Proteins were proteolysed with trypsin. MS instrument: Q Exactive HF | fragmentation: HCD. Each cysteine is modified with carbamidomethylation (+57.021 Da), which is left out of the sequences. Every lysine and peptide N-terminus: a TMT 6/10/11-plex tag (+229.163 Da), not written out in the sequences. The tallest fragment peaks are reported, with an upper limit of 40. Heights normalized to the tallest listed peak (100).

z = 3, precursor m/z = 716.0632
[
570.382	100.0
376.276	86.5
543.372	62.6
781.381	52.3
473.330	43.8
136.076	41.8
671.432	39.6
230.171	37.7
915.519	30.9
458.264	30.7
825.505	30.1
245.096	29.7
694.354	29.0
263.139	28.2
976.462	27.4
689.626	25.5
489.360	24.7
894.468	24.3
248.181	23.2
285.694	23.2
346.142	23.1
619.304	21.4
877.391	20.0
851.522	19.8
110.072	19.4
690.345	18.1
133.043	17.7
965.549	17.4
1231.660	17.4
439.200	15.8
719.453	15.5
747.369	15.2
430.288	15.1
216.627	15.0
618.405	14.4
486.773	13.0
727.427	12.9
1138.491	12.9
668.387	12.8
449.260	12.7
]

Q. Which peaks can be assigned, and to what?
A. 376.276 = y1 +K, 473.330 = y2 +P, 570.382 = y3 +P, 285.694 = y3++, 671.432 = y4 +T, 915.519 = y6 +PM(+15.99), 458.264 = y6++, 430.288 = b2 +IS, 543.372 = b3 +L, 825.505 = b6 +PGQ, 1231.660 = b10, 851.522 = y6-CH4SO, 449.260 = y6-H2O++, 245.096 = int(PM(+15.99)), 346.142 = int(TPM(+15.99)), 230.171 = tag ion

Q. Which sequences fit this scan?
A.
1) ISLPGQM(+15.99)TGTPM(+15.99)TPPK (very high)

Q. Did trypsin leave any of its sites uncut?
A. No.

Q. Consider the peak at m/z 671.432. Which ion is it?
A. At m/z 671.432 the ion is y4, which denotes the last 4 residues (TPPK), charge 1+.